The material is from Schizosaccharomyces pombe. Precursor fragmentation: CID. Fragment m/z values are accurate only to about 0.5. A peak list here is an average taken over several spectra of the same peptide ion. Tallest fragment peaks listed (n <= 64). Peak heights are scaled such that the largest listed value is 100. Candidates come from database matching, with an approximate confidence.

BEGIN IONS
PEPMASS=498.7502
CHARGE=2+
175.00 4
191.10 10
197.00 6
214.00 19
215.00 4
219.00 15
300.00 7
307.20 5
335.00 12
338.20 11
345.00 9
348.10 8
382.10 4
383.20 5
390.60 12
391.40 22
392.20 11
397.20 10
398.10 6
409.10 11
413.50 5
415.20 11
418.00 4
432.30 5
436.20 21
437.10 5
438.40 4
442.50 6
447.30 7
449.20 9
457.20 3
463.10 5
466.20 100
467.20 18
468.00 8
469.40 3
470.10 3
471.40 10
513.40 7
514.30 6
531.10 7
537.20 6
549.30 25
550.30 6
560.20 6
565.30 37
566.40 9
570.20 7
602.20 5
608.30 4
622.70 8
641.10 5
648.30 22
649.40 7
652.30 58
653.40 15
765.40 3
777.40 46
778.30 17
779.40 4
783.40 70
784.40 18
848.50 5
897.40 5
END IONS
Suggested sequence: VNMSVGAYR [secure]
Modifications: none
Matched intensity: 52%
Cleavages seen: 8 of 8
Protein's organism: Schizosaccharomyces pombe
Residues whose order the peaks leave open: none
Matched peaks:
- 175.00: y1
- 338.20: y2
- 409.10: y3
- 466.20: y4
- 565.30: y5
- 652.30: y6
- 783.40: y7
- 897.40: y8
- 214.00: b2
- 345.00: b3
- 432.30: b4
- 531.10: b5
- 765.40: y7-H2O
- 197.00: b2-NH3
- 415.20: b4-NH3
- 570.20: b6-H2O
- 449.20: y8²⁺ or y4-NH3
- 467.20: y4 isotope
- 566.40: y5 isotope
- 653.40: y6 isotope
- 784.40: y7 isotope